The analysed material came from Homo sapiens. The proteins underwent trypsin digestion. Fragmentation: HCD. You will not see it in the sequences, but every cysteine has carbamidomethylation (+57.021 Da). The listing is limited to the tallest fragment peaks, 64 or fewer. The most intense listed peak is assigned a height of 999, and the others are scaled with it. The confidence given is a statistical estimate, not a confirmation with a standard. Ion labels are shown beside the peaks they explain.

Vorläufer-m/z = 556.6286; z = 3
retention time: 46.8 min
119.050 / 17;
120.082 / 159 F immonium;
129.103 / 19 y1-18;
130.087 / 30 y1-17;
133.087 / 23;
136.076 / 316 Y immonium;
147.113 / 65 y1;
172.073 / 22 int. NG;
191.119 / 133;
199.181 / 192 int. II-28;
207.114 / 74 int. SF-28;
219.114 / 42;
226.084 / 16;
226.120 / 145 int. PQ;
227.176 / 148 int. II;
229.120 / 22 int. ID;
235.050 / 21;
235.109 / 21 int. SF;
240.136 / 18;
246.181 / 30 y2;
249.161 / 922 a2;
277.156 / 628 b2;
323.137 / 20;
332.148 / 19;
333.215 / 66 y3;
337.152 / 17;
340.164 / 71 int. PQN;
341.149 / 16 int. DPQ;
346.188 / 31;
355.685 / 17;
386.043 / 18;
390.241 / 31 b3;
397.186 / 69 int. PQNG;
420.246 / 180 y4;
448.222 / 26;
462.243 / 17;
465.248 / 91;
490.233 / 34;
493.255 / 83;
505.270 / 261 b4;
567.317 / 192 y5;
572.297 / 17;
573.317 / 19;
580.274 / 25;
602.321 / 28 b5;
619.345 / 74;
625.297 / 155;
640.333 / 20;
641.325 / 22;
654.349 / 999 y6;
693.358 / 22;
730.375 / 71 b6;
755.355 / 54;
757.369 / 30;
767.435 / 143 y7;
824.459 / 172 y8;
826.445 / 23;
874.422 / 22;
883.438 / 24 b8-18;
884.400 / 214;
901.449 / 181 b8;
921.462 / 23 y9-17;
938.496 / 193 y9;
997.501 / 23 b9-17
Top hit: YIIDPQNGLSFSSVK
Confidence: confident, 99%
Lower-ranked matches: n/a
Mods: none
Calculated mass: 1666.8566 Da
Bonds covered: 13 of 14
Protein: SNF-related serine/threonine-protein kinase (SNRK, Q9NRH2)
Protein positions: 664-678
Species: Homo sapiens
Stretches of unproven order: Y1-I2